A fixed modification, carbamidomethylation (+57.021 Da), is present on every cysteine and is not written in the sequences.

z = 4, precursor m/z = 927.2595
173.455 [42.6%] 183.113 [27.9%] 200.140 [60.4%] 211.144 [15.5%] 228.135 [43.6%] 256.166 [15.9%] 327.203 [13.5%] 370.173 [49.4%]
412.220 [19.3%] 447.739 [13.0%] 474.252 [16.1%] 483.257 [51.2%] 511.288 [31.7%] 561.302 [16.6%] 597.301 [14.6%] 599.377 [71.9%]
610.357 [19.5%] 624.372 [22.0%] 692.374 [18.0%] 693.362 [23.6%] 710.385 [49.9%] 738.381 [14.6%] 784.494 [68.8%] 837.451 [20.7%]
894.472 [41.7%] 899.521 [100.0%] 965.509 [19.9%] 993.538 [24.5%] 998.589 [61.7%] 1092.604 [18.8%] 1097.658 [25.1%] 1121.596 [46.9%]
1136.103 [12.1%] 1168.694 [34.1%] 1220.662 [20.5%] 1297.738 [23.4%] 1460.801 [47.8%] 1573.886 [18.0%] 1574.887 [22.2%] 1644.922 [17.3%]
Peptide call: QVPSGQLPSAVGVVVQNTGTAAAIYEAVVN[Deamidated]GKPLIEK
How sure: very high
Close rivals: none close
Modified residues: deamidation on N30 | Formula: C165H273N43O53 | Intensity explained: 81% | Cleavages seen: 18 of 36 | Taxon: Fusobacterium nucleatum
Peak labels:
173.455 [42.6%][none] 183.113 [27.9%][none] 200.140 [60.4%][a2] 211.144 [15.5%][int. LP] 228.135 [43.6%][b2] 256.166 [15.9%][int. VGV] 327.203 [13.5%][int. VVQ] 370.173 [49.4%][int. PSGQ]
412.220 [19.3%][b4] 447.739 [13.0%][none] 474.252 [16.1%][none] 483.257 [51.2%][int. PSGQL] 511.288 [31.7%][int. PSAVGV] 561.302 [16.6%][none] 597.301 [14.6%][b6] 599.377 [71.9%][y5]
610.357 [19.5%][none] 624.372 [22.0%][none] 692.374 [18.0%][b7-H2O] 693.362 [23.6%][b7-NH3] 710.385 [49.9%][b7] 738.381 [14.6%][none] 784.494 [68.8%][y7] 837.451 [20.7%][none]
894.472 [41.7%][b9] 899.521 [100.0%][y8] 965.509 [19.9%][b10] 993.538 [24.5%][none] 998.589 [61.7%][y9] 1092.604 [18.8%][none] 1097.658 [25.1%][y10] 1121.596 [46.9%][b12]
1136.103 [12.1%][y22-NH3²⁺] 1168.694 [34.1%][y11] 1220.662 [20.5%][b13] 1297.738 [23.4%][y12] 1460.801 [47.8%][y13] 1573.886 [18.0%][y14] 1574.887 [22.2%][y14 13C] 1644.922 [17.3%][y15]

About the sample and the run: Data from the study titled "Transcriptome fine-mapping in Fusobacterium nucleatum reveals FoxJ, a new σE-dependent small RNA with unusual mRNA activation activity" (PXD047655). The sample was taken from Fusobacterium nucleatum subsp. nucleatum ATCC 23726. Sample details: strain: ATCC 23726; material: cells; genome: NZ_CP028109.1. Digestion: trypsin. Measured on Orbitrap Fusion (HCD).